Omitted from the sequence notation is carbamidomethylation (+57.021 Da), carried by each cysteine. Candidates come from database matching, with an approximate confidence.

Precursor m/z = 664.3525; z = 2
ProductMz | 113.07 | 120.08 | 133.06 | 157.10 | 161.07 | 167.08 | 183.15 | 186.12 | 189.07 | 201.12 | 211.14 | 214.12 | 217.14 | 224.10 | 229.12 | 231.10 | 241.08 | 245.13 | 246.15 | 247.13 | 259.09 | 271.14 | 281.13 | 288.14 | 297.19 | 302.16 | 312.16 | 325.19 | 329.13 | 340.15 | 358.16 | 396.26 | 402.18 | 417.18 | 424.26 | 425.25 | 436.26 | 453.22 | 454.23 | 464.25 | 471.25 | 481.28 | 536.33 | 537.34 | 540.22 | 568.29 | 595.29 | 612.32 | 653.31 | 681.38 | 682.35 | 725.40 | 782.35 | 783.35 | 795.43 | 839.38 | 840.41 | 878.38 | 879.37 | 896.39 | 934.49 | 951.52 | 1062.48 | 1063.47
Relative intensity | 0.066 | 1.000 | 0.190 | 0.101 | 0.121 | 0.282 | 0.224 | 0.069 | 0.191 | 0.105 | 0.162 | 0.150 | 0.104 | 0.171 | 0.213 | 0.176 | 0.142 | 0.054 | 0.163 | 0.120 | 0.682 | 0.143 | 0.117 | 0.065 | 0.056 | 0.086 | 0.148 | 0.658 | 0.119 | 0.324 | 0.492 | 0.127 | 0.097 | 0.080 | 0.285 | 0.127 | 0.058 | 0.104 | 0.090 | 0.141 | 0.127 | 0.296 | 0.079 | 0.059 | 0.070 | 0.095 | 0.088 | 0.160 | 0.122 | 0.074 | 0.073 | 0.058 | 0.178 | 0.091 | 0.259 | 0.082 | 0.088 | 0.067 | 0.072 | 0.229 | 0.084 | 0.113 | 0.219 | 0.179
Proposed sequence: EEVLPINVGMLN
How sure: secure, 99%
Runners-up: none close
Calculated monoisotopic mass: 1326.6853 Da
Error: +3.8 ppm
Bond coverage: 9 of 11
Precursor neutral mass: 1326.690 Da
Peptide ends: one end was not made by the enzyme
Order not fixed by the main ion series: V8-G9
Assignments:
| m/z | ion |
|---|---|
| 133.06 | y1 |
| 229.12 | y2-NH3 |
| 231.10 | a2 |
| 241.08 | b2-H2O |
| 246.15 | y2 |
| 259.09 | b2 |
| 271.14 | int NVG |
| 288.14 | int VGM |
| 302.16 | int GML |
| 325.19 | int PIN |
| 340.15 | b3-H2O |
| 358.16 | b3 |
| 402.18 | int NVGM |
| 417.18 | y4-NH3 |
| 424.26 | int PINV |
| 471.25 | b4 |
| 481.28 | int PINVG |
| 568.29 | b5 |
| 612.32 | int PINVGM |
| 681.38 | b6 |
| 795.43 | b7 |
| 934.49 | b9-NH3 |
| 951.52 | b9 |

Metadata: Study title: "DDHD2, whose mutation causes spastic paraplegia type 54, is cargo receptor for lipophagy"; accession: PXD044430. This one is from Homo sapiens. Recorded for this sample: strain: 293T; material: cell lysate; genotype: FLAG-DDHD2 overexpression; treatment: oleic acid; extract: anti-FLAG immunoprecipitation. Digested with trypsin. Instrument: Orbitrap Fusion Lumos (fragmentation by HCD).